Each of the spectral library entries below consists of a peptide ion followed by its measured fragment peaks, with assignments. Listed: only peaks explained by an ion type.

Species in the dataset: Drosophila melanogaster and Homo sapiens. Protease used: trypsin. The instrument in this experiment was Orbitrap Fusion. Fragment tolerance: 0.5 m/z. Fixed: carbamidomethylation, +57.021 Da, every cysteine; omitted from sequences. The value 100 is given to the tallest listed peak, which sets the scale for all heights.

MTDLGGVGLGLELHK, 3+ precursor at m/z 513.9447
129.13 24 y1-H2O
205.13 44 a2
233.12 26 b2
266.17 18 y2-H2O
284.20 47 y2
330.14 17 b3-H2O
348.11 23 b3
397.24 25 y3
405.36 11 y7 2+
483.32 12 y9 2+
526.19 29 y4
527.17 12 y4 13C
540.43 33 y11 2+
557.25 27 b6-H2O
575.22 14 b6
597.36 18 y12 2+
639.28 17 y5
654.45 23 y13 2+
696.32 100 y6
705.05 24 y14 2+
809.37 18 y7
866.41 97 y8
867.39 55 y8 13C
1022.46 13 y10
1079.53 33 y11
1080.51 25 y11 13C
Conf.: 99%

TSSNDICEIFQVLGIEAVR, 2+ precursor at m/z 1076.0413
175.10 17 y1
189.07 10 b2
274.09 13 y2
345.16 29 y3
474.19 57 y4
475.08 8 y4 13C
487.04 15 b5-H2O
505.08 35 b5
506.03 12 b5 13C
587.16 14 y5
588.19 6 y5 13C
600.19 19 b6-H2O
618.31 17 b6
644.25 100 y6
645.21 33 y6 13C
757.34 81 y7
758.35 39 y7 13C
761.11 8 b7-NH3
856.37 54 y8
857.42 18 y8 13C
890.20 10 b8-NH3
907.23 16 b8
908.28 11 b8 13C
984.43 50 y9
985.37 20 y9 13C
1002.24 7 b9-H2O
1020.24 9 b9
1021.28 6 b9 13C
1131.53 86 y10
1132.53 69 y10 13C
1244.59 18 y11
1245.67 17 y11 13C
1533.72 10 y13
1534.69 9 y13 13C
Conf.: 99%

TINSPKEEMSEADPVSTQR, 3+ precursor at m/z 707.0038
157.08 11 y1-H2O
175.11 6 y1
187.16 53 a2
197.12 5 b2-H2O
215.13 16 b2
312.07 7 b3-NH3
344.23 44 y6 2+
491.19 35 y4
492.27 6 y4 13C
550.30 5 b10-H2O 2+
590.27 12 y5
669.21 9 y6-H2O
687.26 100 y6
688.26 30 y6 13C
785.27 28 y7-NH3
802.31 19 y7
803.28 7 y7 13C
852.44 7 y15 2+
873.36 16 y8
874.37 6 y8 13C
1030.36 10 b9
1099.42 8 b10-H2O
Conf.: 99%

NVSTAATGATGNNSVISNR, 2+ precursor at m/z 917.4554
175.05 14 y1
186.09 74 a2
214.11 68 b2
283.11 26 b3-H2O
301.11 22 b3
376.14 100 y3
445.12 13 a5
455.11 52 b5-H2O
456.21 16 b5-H2O 13C
489.16 50 y4
516.13 14 a6
526.20 14 b6-H2O
527.22 19 b6-NH3
544.16 19 b6
588.11 10 y5
627.30 11 b7-H2O
675.30 18 y6
789.21 19 y7
856.25 13 b10-H2O
903.34 16 y8
908.33 18 precursor-H2O 2+
960.35 81 y9
961.36 23 y9 13C
1061.44 61 y10
1062.41 26 y10 13C
1132.44 29 y11
1133.42 10 y11 13C
1189.47 95 y12
1190.38 24 y12 13C
1290.47 29 y13
1361.59 17 y14
Conf.: 99%

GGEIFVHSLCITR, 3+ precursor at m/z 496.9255
226.06 8 b3-H2O
444.17 100 y7 2+
493.69 24 y8 2+
549.48 24 y4
550.46 4 y4 13C
567.13 49 y9 2+
623.71 28 y10 2+
662.45 17 y5
663.40 5 y5 13C
688.07 4 y11 2+
749.41 63 y6
750.30 19 y6 13C
886.38 36 y7
887.29 13 y7 13C
985.43 9 y8
986.39 4 y8 13C
Conf.: 99%